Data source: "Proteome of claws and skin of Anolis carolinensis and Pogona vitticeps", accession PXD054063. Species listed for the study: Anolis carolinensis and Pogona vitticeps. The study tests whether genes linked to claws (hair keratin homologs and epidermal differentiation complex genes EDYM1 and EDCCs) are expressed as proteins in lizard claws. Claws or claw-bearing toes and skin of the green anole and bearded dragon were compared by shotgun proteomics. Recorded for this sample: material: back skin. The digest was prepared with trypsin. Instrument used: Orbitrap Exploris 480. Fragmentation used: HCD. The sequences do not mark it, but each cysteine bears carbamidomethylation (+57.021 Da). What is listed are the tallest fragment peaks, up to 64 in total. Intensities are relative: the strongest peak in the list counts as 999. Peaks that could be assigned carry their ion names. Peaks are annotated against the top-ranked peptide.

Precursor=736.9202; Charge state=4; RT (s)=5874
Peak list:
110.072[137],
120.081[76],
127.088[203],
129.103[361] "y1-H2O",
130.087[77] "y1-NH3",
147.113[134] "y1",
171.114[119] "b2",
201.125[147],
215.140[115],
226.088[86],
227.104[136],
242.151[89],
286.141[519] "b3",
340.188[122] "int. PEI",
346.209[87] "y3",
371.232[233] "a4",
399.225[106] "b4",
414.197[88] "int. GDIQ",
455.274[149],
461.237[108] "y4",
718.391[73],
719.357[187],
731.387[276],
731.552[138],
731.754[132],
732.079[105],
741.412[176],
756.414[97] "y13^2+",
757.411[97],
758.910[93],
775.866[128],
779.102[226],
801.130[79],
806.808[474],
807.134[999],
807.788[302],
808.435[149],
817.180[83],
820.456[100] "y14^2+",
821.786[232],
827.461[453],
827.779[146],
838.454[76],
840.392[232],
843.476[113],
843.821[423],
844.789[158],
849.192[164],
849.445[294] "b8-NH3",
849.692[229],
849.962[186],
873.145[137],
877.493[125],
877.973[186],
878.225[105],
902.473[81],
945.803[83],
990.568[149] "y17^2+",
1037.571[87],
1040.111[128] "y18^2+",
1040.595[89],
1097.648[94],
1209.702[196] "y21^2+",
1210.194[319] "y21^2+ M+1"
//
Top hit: IGDIQPEIVNLLKTIQLRQPVDDAQK
Conf.: high
Alternatives: -
Modified residues: none
Formula: C130H222N36O41
Theoretical neutral mass: 2943.6393 Da
Precursor error: +4.2 ppm
Bond coverage: 11 of 25
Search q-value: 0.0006
Protein: Collagen alpha-3(VI) chain isoform X2 (COL6A3, A0A6J0UD58)
Residues: 1007-1032
Taxon: Pogona vitticeps
Measured neutral mass: 2943.652 Da
Order taken from the database: I1-G2, P6-I8, N10-L12, T14-D22, A24-Q25